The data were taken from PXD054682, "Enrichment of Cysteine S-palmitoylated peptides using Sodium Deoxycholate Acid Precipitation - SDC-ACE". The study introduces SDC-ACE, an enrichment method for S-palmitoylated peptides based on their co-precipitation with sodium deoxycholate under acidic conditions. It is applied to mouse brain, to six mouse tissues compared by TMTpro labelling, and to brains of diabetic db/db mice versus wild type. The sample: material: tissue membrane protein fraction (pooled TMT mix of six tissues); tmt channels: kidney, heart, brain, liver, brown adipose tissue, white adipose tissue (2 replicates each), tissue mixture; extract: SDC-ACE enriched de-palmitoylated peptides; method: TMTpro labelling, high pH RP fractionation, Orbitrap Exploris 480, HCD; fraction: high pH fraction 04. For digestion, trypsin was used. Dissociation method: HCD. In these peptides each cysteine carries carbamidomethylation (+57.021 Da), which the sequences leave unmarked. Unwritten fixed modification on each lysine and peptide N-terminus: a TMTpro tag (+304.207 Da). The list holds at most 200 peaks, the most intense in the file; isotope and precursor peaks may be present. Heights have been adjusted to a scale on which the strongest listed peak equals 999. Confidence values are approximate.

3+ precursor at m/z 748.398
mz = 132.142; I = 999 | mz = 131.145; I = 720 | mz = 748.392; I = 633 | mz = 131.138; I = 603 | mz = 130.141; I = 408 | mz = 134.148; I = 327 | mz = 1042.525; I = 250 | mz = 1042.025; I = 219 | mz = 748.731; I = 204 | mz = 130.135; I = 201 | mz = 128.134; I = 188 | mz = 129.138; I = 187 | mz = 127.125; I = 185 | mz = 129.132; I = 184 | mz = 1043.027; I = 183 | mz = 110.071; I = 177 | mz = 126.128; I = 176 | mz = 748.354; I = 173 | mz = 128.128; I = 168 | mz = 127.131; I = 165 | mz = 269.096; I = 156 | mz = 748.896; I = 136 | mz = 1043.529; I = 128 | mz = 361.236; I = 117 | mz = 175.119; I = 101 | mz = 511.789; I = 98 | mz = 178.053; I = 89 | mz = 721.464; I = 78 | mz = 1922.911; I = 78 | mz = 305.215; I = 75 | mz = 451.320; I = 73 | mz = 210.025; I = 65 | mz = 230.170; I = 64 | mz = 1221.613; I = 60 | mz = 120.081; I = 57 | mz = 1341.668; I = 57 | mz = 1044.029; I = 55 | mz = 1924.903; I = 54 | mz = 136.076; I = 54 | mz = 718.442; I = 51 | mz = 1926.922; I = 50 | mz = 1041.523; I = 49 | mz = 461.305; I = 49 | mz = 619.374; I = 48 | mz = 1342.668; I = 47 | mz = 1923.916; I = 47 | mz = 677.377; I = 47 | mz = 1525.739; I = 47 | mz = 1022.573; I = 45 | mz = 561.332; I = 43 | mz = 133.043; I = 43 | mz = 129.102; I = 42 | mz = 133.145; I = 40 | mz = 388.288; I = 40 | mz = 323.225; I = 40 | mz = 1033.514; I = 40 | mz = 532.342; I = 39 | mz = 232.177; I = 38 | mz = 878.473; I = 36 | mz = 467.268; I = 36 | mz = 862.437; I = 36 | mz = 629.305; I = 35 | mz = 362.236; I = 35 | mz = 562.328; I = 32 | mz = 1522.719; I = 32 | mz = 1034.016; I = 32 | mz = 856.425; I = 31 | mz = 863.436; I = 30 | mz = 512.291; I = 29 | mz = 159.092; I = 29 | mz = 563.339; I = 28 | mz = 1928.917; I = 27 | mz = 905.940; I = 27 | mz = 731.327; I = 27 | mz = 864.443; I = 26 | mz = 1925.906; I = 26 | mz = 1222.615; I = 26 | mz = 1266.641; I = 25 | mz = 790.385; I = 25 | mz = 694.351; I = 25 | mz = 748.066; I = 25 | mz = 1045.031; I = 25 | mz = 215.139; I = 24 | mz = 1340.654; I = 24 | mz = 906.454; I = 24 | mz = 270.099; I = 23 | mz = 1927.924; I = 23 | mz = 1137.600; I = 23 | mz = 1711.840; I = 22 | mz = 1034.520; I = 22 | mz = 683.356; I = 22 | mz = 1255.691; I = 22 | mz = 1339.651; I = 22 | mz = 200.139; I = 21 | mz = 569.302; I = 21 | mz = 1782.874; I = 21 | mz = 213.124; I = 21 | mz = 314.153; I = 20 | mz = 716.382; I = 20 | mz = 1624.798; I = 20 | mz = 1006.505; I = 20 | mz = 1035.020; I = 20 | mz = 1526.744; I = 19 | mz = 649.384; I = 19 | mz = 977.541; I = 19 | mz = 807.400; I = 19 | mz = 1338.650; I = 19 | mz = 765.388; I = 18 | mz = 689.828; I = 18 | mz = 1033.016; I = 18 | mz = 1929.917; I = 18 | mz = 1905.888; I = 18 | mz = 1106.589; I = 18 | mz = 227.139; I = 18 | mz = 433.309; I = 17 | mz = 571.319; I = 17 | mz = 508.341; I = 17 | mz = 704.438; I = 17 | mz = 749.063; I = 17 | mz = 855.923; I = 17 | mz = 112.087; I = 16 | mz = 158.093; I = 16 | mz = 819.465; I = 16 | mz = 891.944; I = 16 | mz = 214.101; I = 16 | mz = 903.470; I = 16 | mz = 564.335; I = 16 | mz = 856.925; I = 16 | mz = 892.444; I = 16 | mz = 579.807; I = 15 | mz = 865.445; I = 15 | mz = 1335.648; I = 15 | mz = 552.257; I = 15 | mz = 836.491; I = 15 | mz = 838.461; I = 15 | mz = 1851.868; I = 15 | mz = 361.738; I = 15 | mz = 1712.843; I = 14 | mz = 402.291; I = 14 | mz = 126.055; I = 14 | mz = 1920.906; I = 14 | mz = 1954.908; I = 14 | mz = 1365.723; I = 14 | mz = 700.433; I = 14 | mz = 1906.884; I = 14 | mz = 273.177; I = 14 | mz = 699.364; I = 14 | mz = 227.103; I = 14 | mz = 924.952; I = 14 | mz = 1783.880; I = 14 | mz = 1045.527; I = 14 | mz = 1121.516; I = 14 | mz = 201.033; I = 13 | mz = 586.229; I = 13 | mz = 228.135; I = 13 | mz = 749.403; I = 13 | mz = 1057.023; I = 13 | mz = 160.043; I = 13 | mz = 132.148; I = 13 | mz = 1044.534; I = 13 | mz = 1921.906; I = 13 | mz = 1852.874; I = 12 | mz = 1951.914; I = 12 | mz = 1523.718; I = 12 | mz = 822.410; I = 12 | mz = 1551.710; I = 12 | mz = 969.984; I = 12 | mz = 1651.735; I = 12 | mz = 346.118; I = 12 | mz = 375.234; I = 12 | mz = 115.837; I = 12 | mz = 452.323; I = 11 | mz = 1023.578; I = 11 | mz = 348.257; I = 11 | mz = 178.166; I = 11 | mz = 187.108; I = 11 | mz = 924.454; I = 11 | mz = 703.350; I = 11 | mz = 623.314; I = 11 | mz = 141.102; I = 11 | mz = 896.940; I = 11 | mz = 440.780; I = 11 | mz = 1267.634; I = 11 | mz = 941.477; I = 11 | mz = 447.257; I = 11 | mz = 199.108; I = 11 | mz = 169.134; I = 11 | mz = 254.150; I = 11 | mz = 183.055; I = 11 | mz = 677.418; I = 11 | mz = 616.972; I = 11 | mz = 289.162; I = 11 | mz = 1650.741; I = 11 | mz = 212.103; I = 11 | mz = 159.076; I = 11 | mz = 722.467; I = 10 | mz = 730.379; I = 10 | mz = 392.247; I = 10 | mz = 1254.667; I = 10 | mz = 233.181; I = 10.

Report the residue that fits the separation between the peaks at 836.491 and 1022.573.
A difference of 186.082 is observed; it matches tryptophan (W), residue mass 186.079.

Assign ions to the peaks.
y1 +K 451.32 | y3 +NR 721.46 | y3^2 361.24 | y4 +N(+0.98) 836.49 | y5 +W 1022.57 | y5^2 511.79 | y6 +D 1137.60 | y6^2 569.30 | y7 +E 1266.64 | y8^2 +V 683.36 | y9 +C 1525.74 | y10 +V 1624.80 | y11 +S 1711.84 | y11^2 856.43 | y12 +A 1782.87 | y12^2 891.94 | y13^2 +V 941.48 | b2 +GV 461.31 | b3 +A 532.34 | b4 +S 619.37 | b5 +V 718.44 | b6 +C 878.47 | b7 +V 977.54 | b8 +E 1106.59 | b9 +D 1221.61 | b11 +WN(+0.98) 1522.72 | b13^2 +NR 896.94 | y3-17 704.44 | y4-17 819.47 | b5-18 700.43 | a2 433.31 | parent^3 748.39 | immonium R-17 112.09 | immonium C(cam) 133.04 | immonium W 159.09 | intact tag 305.22 | reporter ion 126.13 | reporter ion 127.13 | reporter ion 127.13 | reporter ion 128.13 | reporter ion 128.13 | reporter ion 129.13 | reporter ion 129.14 | reporter ion 130.14 | reporter ion 130.14 | reporter ion 131.14 | reporter ion 131.15 | reporter ion 132.14 | reporter ion 132.15 | reporter ion 133.15 | reporter ion 134.15 | y3^2 iso1 361.74 | y1 iso1 452.32 | y5^2 iso1 512.29 | y3 iso1 722.47 | parent^3 iso1 748.73 | parent^3 iso2 749.06 | parent^3 iso3 749.40 | y11^2 iso1 856.93 | y12^2 iso1 892.44 | y5 iso1 1023.58 | b9 iso1 1222.62 | y7 iso1 1267.63 | b11 iso1 1523.72 | y9 iso1 1526.74 | y11 iso1 1712.84 | y12 iso1 1783.88

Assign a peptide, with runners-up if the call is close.
GVASVCVEDWN(+0.98)NRK
Confidence in the match: 99%
Could also be: nothing close

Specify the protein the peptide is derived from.
Immunoglobulin heavy constant mu (Ighm, P01872, Mus musculus), residues 287 to 300.